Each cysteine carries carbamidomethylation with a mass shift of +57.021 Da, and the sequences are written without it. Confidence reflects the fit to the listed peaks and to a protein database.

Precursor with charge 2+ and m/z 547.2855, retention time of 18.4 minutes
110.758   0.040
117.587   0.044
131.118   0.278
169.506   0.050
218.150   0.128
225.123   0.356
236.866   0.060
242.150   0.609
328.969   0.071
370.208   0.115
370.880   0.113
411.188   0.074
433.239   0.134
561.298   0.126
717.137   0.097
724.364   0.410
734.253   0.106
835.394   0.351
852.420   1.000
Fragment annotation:
218.150 → y2+
433.239 → y4+
561.298 → y5+
724.364 → y6+
852.420 → y7+
242.150 → b2+
370.208 → b3+
835.394 → y7-NH3+
225.123 → b2-NH3+
Shortlist:
1) LQQYQSQAK 99%
PTMs: none | Elemental formula: C47H76N14O16 | Theoretical neutral mass: 1092.5564 Da | Precursor mass error: +0.1 ppm | Intensity explained: 78% | Source protein: Vesicle-trafficking protein SEC22b (SEC22B, O75396) | Organism: Homo sapiens | Precursor neutral mass: 1092.556 Da | Order taken from the database: L1-Q2, S6-Q7, A8-K9

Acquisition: In terms of species, the sample is from Homo sapiens. Fragmentation | HCD.